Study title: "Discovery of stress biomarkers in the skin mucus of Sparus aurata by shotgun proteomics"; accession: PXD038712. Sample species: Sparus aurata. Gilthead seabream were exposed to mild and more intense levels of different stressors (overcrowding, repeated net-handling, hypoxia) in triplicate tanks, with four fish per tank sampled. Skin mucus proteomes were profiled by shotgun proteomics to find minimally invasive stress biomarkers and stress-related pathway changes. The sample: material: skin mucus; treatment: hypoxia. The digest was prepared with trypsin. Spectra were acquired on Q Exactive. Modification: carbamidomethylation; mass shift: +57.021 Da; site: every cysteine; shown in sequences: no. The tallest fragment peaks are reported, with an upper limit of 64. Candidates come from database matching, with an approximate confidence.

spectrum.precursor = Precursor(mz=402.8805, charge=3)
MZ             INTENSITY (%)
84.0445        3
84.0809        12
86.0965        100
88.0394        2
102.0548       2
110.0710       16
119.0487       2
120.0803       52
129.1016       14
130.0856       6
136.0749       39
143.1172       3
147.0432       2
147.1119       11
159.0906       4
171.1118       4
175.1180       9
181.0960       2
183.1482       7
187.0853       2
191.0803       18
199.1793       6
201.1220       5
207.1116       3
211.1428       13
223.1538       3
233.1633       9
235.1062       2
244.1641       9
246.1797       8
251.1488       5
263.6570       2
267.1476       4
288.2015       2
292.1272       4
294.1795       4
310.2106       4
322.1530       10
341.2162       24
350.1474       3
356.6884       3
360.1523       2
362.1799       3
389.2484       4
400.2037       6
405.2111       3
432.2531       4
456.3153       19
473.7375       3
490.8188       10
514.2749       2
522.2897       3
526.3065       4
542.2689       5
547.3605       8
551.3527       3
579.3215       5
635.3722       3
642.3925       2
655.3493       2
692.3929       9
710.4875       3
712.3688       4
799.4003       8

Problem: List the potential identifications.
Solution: LFFSGEHTIR
ID confidence: near certain
Other possibilities: none in contention

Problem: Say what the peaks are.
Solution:
  175.1180 y1
  288.2015 y2
  389.2484 y3
  526.3065 y4
  263.6570 y4 2+
  655.3493 y5
  712.3688 y6
  356.6884 y6 2+
  799.4003 y7
  400.2037 y7 2+
  473.7375 y8 2+
  233.1633 a2
  207.1116 int. FS-CO
  235.1062 int. FS
  84.0445 E-H2O immonium
  86.0965 L/I immonium
  102.0548 E immonium
  110.0710 H immonium
  120.0803 F immonium
Further peaks fit a co-eluting peptide: YQIHIPLPPK, charge 3, m/z 402.57; its peaks: y1 147.1119, y2 244.1641, b2 292.1272, y3 341.2162, b3 405.2111, b4 542.2689, y5 551.3527